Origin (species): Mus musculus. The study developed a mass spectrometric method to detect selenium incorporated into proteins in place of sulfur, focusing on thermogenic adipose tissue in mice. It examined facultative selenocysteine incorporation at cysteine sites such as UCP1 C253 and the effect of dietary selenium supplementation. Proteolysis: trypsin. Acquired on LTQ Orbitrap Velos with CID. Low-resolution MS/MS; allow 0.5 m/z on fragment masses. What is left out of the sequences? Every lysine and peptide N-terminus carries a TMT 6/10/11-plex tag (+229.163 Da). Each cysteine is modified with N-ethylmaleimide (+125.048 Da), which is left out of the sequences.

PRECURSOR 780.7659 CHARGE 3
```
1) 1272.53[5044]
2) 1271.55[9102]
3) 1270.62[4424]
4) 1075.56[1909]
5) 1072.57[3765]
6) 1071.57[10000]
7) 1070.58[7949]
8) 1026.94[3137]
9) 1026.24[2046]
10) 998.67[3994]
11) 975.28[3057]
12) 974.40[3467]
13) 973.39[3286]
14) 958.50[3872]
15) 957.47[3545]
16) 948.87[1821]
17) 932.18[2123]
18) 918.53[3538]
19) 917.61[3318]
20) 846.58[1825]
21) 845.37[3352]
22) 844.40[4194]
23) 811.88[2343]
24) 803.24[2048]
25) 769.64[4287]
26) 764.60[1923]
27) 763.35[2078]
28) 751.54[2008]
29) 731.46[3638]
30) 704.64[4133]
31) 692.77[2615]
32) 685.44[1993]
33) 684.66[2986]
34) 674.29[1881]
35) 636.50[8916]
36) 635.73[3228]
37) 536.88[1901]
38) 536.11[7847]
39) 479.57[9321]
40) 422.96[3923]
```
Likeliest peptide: ATSELILLPVTGLECVGDR
Conf.: 90%
Modifications: only the fixed ones | Calculated mass: 2339.2609 Da | Error: +6.4 ppm | Cleavages seen: 8 of 18 | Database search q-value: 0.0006 | From protein: tRNA (34-2'-O)-methyltransferase regulator WDR6 (Wdr6, Q99ME2) | Residues: 12-30 | Protein's organism: Mus musculus | Observed mass: 2339.276 Da
Peak assignments: y11++ = 635.73; y5 = 674.29; b11++ = 684.66; y12++ = 692.77; b5 = 731.46; b13++ = 769.64; y6 = 803.24; b6 = 844.40; b7 = 957.47; y8 = 973.39; b17++ = 1026.24; b8 = 1070.58; y11 = 1270.62